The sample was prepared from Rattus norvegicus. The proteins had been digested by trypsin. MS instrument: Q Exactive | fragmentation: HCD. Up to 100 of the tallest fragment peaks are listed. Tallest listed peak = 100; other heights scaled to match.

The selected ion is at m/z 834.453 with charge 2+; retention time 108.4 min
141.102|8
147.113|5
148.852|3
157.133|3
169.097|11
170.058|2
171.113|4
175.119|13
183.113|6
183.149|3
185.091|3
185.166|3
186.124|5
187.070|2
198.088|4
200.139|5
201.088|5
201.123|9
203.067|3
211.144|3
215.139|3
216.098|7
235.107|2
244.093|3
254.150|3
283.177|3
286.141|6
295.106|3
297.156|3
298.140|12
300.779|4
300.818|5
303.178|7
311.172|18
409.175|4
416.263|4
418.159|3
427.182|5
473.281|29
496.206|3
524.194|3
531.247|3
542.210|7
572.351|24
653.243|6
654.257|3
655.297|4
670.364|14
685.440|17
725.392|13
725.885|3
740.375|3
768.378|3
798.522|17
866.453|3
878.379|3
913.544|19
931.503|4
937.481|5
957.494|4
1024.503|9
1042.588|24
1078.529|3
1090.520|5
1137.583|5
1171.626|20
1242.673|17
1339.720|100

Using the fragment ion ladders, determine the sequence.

Neutral precursor mass: 1666.891 Da, from m/z 834.453 at charge 2+.

y ions read from the C-terminal end; the starting point is water plus a proton (19.018):
y1 175.119: +156.101 = R
y2 303.178: +128.059 = Q
y3 416.263: +113.085 = L/I
y4 473.281: +57.018 = G
y5 572.351: +99.070 = V
y6 685.440: +113.089 = L/I
y7 798.522: +113.082 = L/I
y8 913.544: +115.022 = D
y9 1042.588: +129.044 = E
y10 1171.626: +129.038 = E
y11 1242.673: +71.047 = A
y12 1339.720: +97.047 = P
From the final y ion to the full peptide (MH+): 328.18 = residues left unassigned

Together the steps give {328.18}PAEEDLLVGLQR, with each open stretch written as its mass. Mass does not tell L from I, so L stands for either.

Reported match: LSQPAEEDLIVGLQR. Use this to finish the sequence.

LSQ weighs 328.175, for the gap of 328.18.
The peptide's calculated mass is 1666.889 Da.

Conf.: 99%
Peak annotations: 141.10 [internal PA-CO], 169.10 [internal PA], 171.11 [internal GL], 175.12 [y(1)], 183.11 [b(2)-H2O], 198.09 [internal SQ-H2O], 201.09 [internal AE], 201.12 [b(2)], 216.10 [internal SQ], 297.16 [internal QPA], 298.14 [internal PAE], 303.18 [y(2)], 311.17 [b(3)-H2O], 416.26 [y(3)], 427.18 [internal PAEE], 473.28 [y(4)], 542.21 [internal PAEED], 572.35 [y(5)], 655.30 [internal PAEEDL], 670.36 [y(12)++], 685.44 [y(6)], 725.39 [y(13)-H2O++], 725.89 [y(13)-NH3++], 798.52 [y(7)], 913.54 [y(8)], 1042.59 [y(9)], 1078.53 [b(10)-H2O], 1171.63 [y(10)], 1242.67 [y(11)], 1339.72 [y(12)]